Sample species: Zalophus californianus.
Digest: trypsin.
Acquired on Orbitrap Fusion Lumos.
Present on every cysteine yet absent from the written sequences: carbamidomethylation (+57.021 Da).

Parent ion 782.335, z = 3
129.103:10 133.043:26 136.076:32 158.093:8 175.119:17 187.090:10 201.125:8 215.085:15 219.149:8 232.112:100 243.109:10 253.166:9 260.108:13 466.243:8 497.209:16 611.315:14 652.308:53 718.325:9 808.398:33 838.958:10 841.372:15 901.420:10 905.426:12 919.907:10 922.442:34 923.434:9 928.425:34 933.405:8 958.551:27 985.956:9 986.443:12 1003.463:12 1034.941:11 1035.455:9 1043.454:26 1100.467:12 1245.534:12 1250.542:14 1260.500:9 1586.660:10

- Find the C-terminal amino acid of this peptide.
  The residue is arginine (R).

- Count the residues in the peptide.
  The peptide is 19 residues long.

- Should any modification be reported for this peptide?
  Negative.

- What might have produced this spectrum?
  CVDDLRPEDCYNGVGEQYR
Assignment confidence: 0.99

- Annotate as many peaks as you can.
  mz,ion
133.043,a1
136.076,Imm-Y
158.093,y1-17
175.119,y1
232.112,a2
260.108,b2
466.243,y3
652.308,y5
808.398,y7
919.907,y15-17^2+
922.442,y8
928.425,y15^2+
1034.941,y17-17^2+
1043.454,y17^2+
1100.467,b9
1245.534,y10
1260.500,b10
1586.660,y13

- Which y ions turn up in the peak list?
  y1, y3, y5, y7, y8, y10, y13, y15 and y17.

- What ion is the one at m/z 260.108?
  The peak at m/z 260.108 is assigned to b2, which represents the first 2 residues (CV), charge 1+.

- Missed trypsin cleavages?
  Zero missed sites.